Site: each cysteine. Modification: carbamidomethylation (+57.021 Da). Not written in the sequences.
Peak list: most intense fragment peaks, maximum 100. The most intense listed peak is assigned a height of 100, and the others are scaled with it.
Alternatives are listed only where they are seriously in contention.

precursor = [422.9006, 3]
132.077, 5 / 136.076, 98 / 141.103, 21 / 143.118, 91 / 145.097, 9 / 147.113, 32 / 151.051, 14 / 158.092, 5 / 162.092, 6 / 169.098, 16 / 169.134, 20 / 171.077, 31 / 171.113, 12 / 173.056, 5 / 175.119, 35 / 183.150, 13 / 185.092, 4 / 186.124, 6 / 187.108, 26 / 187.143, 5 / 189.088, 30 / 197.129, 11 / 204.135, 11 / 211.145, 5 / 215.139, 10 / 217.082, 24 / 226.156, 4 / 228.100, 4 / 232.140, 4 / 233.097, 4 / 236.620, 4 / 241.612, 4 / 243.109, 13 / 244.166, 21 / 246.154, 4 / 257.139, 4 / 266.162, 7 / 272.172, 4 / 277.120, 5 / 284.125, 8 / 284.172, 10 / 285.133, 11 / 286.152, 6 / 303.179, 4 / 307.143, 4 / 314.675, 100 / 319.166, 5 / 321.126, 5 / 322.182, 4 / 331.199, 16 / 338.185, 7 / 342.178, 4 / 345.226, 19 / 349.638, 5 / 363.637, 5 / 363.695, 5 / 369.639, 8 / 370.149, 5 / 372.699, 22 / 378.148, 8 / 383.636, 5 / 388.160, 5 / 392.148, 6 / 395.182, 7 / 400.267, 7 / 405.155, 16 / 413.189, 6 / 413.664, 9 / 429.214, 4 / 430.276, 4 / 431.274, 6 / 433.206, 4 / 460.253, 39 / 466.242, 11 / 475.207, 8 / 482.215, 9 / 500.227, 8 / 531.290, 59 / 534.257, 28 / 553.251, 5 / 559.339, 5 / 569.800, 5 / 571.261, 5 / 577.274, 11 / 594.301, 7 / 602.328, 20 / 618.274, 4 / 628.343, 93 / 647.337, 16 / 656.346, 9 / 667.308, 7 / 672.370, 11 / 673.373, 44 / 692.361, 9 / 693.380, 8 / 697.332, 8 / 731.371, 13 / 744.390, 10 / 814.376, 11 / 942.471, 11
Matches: {"KPVKFGYQDGK": "very high"}
Molecular formula: C59H91N15O16 | Calculated mass: 1265.6768 Da | Precursor mass error: +2.5 ppm | Backbone bonds with an ion: 8 of 10 | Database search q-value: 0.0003 | Neutral mass: 1265.680 Da
Assigned peaks: y1 = 147.113 | y2 = 204.135 | y3 = 319.166 | y6 = 667.308 | y7 = 814.376 | y8 = 942.471 | y10²⁺ = 569.800 | b2 = 226.156 | y2-H2O = 186.124 | y2-NH3 = 187.108 | y4-H2O = 429.214 | imm. Y = 136.076

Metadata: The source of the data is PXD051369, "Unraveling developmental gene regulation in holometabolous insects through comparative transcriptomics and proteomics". Source species: Bombyx mori. Developmental time course of the silkworm Bombyx mori covering egg, larval, pupal and adult stages, profiled by paired proteomics and 3' RNA-seq from the same whole-animal samples. Five pooled replicates per timepoint were measured by label-free single-shot proteomics to characterise stage-specific protein dynamics and compare them with transcripts and with Drosophila melanogaster. Digestion of the proteins employed trypsin. Spectra were recorded on Orbitrap Exploris 480 using HCD fragmentation.